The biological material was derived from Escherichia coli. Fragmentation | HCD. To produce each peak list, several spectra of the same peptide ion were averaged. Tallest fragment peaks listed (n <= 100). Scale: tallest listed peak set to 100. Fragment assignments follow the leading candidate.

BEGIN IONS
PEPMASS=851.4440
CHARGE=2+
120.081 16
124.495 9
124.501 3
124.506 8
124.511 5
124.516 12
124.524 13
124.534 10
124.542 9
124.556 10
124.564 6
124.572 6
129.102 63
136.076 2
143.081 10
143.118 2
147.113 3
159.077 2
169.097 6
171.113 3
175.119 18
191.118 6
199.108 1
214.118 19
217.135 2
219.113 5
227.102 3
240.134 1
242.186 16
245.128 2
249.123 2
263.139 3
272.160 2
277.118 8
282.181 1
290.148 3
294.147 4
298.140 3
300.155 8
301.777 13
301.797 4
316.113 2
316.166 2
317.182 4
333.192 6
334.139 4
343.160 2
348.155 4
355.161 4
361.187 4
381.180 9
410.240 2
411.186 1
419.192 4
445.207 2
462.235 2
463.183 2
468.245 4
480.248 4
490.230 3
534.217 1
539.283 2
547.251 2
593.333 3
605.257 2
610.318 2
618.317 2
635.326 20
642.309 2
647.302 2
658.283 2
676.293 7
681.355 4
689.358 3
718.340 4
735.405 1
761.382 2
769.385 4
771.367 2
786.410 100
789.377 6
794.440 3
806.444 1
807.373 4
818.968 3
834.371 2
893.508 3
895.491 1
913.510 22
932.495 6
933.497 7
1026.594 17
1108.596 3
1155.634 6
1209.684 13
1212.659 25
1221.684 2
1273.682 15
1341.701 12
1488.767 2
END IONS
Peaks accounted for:
  175.119 y1
  290.148 y2
  618.317 y5
  689.358 y6
  786.410 y7
  913.510 y8
  1026.594 y9
  1155.634 y10
  1212.659 y11
  1341.701 y12
  1488.767 y13
  143.081 b2
  214.118 b3
  361.187 b4
  490.230 b5
  547.251 b6
  676.293 b7
  789.377 b8
  769.385 y7-17
  895.491 y8-18
  658.283 b7-18
  771.367 b8-18
  333.192 a4
  462.235 a5
  761.382 a8
  159.077 AS internal
  169.097 PA internal
  191.118 AF-28 internal
  219.113 AF internal
  249.123 FE-28 internal
  277.118 FE internal
  300.155 GEL internal
  316.113 EGE internal
  334.139 FEG internal
  348.155 AFE internal
  419.192 AAFE internal
  463.183 FEGE internal
  120.081 immonium F
Best candidate: AAAFEGELI[Methyl]PASQIDR (prob. 99%)
Modifications: methylation on I9
Molecular formula: C75H120N20O25
Intensity explained: 49%
Cleavages seen: 12 of 15
Source protein: Large ribosomal subunit protein uL10 (rplJ, P0A7J3)
Order not shown by the fragments: S12-I14